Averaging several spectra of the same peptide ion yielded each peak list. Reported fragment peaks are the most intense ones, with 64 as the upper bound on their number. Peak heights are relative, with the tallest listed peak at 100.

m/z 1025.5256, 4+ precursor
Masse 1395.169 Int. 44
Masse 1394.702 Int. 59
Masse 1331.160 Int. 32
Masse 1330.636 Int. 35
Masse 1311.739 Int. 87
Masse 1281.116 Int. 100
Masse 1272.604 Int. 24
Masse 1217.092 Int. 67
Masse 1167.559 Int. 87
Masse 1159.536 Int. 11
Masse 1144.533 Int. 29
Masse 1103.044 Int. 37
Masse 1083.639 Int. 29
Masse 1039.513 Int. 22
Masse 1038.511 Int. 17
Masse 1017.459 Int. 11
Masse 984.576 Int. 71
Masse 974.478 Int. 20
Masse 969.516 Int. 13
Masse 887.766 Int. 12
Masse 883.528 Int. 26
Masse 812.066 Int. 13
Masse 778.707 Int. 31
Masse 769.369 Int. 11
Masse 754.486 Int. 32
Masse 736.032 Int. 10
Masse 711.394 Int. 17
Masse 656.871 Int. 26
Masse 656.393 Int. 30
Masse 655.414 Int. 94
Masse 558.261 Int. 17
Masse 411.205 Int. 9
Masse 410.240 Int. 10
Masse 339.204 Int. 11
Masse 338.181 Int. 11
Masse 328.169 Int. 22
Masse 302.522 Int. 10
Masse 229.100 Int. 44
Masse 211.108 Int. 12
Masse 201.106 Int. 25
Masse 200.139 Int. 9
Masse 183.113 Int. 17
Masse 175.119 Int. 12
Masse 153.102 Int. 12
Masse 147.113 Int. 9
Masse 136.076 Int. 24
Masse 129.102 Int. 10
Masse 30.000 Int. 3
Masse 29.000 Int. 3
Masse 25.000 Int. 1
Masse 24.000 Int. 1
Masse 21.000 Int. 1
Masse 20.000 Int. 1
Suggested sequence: YPIVRPQDVQVEEQHEQEEVQVQPMVTEVPVAAAVK
ID confidence: 0.90
Close rivals: n/a
PTMs: none; Bond coverage: 15 of 35; Residues whose order the peaks leave open: Y1-D8, V9-E16, P24-M25, P30-V35
Ion assignments: y1-18 (129.102); imm(Y) (136.076); y1 (147.113); int(PM-28) (201.106); int(PM) (229.100); int(PMV) (328.169); int(PVAA) (339.204); int(PVAAA) (410.240); int(PMVTE) (558.261); y7 (655.414); y14-18^2 (711.394); y8 (754.486); b19^3 (778.707); y9 (883.528); b8 (969.516); b16^2 (974.478); y10 (984.576); b17^2 (1038.511); y11 (1083.639); b18^2 (1103.044); b19^2 (1167.559); b20^2 (1217.092); b21-17^2 (1272.604); b21^2 (1281.116); y13 (1311.739); b22^2 (1330.636); b23^2 (1394.702)

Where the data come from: Derived from Escherichia coli. The peptide ions were fragmented by HCD.